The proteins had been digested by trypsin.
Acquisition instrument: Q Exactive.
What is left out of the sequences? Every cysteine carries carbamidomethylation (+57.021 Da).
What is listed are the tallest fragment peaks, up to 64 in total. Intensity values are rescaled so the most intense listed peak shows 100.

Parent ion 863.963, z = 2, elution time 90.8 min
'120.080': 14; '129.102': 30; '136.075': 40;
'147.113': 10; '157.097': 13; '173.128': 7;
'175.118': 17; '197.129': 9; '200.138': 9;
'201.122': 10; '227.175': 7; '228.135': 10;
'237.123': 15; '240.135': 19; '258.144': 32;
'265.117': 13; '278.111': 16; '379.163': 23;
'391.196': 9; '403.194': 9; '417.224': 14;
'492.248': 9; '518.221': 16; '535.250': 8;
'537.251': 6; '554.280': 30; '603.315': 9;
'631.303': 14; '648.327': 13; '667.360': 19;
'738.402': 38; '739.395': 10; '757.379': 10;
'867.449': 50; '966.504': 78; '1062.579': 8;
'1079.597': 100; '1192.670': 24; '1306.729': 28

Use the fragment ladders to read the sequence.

The precursor has m/z 863.963 and charge 2+, which gives a neutral mass of 1725.911 Da.

y series, read from the C-terminus, starting from water plus a proton (19.018):
y1 175.118: +156.100 = R
y3 417.224: +242.106 = a gap consistent with N + Q
y4 554.280: +137.056 = H
y5 667.360: +113.080 = L/I
y6 738.402: +71.042 = A
y7 867.449: +129.047 = E
y8 966.504: +99.055 = V
y9 1079.597: +113.093 = L/I
y10 1192.670: +113.073 = L/I
y11 1306.729: +114.059 = N
Final y -> MH+: 420.19 = an open gap

The b ladder begins at 1.007 (a proton) and is read from the N-terminus:
b 157.097: +156.090 = a gap consistent with R, or G + V
b 258.144: +101.047 = T
b 535.250: +277.106 = a gap consistent with N + Y
b 648.327: +113.077 = L/I

Given the precursor mass, the b ion at 258.144 and the y ion at 1306.729 break bonds that are 163.05 apart: Y

From these steps alone: {156.090}TYNLLVEALH{242.106}R. Leu and Ile weigh the same, so both are written L.

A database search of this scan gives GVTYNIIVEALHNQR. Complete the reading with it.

156.090: GV, 156.090 by calculation
242.106: NQ, 242.102 by calculation
The peptide's calculated mass is 1725.916 Da.

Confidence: firm, 99%
Peaks accounted for:
ion	m/z
y1	175.118
y3	417.224
y4	554.280
y5	667.360
y6	738.402
y7	867.449
y8	966.504
y9	1079.597
y10	1192.670
y11	1306.729
b2	157.097
b3	258.144
b5	535.250
b6	648.327
y4-17	537.251
y9-17	1062.579
b3-18	240.135
b4-18	403.194
b5-17	518.221
b6-17	631.303
a2	129.102
VT-28 internal	173.128
NI-28 internal	200.138
VT internal	201.122
II internal	227.175
NI internal	228.135
TY-28 internal	237.123
TY internal	265.117
YN internal	278.111
TYN internal	379.163
YNI internal	391.196
TYNI internal	492.248
imm Y	136.075